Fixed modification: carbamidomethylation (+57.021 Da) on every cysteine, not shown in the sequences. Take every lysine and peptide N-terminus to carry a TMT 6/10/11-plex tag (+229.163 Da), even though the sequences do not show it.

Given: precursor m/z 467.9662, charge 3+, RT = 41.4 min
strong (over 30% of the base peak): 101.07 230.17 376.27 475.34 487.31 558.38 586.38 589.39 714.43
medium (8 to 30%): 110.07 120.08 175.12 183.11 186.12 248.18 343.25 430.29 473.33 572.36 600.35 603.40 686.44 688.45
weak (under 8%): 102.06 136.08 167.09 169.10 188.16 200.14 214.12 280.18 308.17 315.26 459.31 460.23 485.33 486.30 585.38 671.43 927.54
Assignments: 376.27 (y(1) +K), 475.34 (y(2) +V), 589.39 (y(3) +N), 688.45 (y(4) +V), 343.25 (b(1) +I), 430.29 (b(2) +S), 487.31 (b(3) +G), 586.38 (b(4) +V), 714.43 (b(5) +Q), 927.54 (b(7) +VN), 572.36 (y(3)-NH3), 671.43 (y(4)-NH3), 315.26 (a(1)), 459.31 (a(3)), 558.38 (a(4)), 686.44 (a(5)), 186.12 (int VN-CO), 214.12 (int VN), 101.07 (imm. Q), 230.17 (whole tag)
Sequences that fit:
#1 ISGVQVNVK	99%
Explained intensity: 77%; Bond coverage: 8 of 8; Protein match: Chromodomain-helicase-DNA-binding protein 2 (CHD2, O14647); Residues: 1212-1220; Precursor neutral mass: 1400.877 Da

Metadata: The sample was taken from Homo sapiens. Sample details: strain: A549; material: cells; time: 3 days after transfection; medium: DMEM with 10% fetal calf serum; mixed conditions: siControl and siKMT9alpha knock-down, 4 replicates each. Digestion enzyme: trypsin. Which instrument and fragmentation? Q Exactive and HCD.